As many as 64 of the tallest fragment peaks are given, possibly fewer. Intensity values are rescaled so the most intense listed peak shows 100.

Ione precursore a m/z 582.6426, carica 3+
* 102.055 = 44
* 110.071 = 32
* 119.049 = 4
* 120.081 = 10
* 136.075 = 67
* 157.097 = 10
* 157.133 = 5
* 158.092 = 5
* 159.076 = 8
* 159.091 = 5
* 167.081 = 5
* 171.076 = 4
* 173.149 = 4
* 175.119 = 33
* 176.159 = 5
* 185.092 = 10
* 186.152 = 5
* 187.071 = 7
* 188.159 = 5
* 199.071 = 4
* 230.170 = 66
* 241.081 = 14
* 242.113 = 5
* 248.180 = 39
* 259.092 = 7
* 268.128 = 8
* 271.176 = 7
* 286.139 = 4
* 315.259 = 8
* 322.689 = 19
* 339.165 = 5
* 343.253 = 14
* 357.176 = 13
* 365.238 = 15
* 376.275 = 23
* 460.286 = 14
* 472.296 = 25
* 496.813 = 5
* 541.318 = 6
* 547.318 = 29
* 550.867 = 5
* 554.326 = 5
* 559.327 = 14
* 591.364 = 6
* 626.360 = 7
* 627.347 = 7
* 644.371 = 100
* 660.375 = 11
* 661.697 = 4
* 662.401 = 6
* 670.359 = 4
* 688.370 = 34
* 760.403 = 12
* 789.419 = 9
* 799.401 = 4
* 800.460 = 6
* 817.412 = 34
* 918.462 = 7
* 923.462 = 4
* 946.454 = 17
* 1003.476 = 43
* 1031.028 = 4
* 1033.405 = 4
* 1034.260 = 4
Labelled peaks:
- 175.119: y1 +R
- 460.286: y4 +TAI
- 547.318: y5 +S
- 644.371: y6 +P
- 322.689: y6^2+
- 800.460: y8 +GV
- 343.253: b1 +(tmt)-L
- 472.296: b2 +E
- 559.327: b3 +S
- 688.370: b4 +E
- 817.412: b5 +E
- 946.454: b6 +E
- 1003.476: b7 +G
- 158.092: y1-NH3
- 271.176: y2-NH3
- 626.360: y6-H2O
- 627.347: y6-NH3
- 541.318: b3-H2O
- 670.359: b4-H2O
- 799.401: b5-H2O
- 315.259: a1
- 660.375: a4
- 789.419: a5
- 918.462: a6
- 157.097: int. GV
- 159.076: int. EG-CO
- 167.081: int. PS-H2O
- 185.092: int. PS
- 187.071: int. EG
- 241.081: int. EE-H2O
- 259.092: int. EE
- 268.128: int. EGV-H2O
- 286.139: int. EGV
- 357.176: int. PSTA
- 102.055: imm. E
- 230.170: intact tag
Possible sequences: {"(tmt)-LESEEEGVPSTAIR": "99%"}
Mods: a TMT 6/10/11-plex tag on the N-terminus; Molecular formula: C71[13C]4H125N18[15N]O28; Calculated mass: 1744.9046 Da; Precursor mass error: +0.8 ppm; Cleavages seen: 11 of 13; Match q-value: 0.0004; Source protein: Cyclin-dependent kinase 1 (Cdk1, P11440); Location: 37-50; Measured neutral mass: 1744.906 Da; Stretches of unproven order: T11-I13

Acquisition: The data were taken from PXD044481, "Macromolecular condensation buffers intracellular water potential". organism=Mus musculus. The sample: material: primary lung fibroblasts; tmt channels: control, hypoosmotic, hyperosmotic, low temperature, high temperature (duplicates) mixed in one run. Protease used: trypsin. Instrument: Q Exactive (fragmentation by HCD).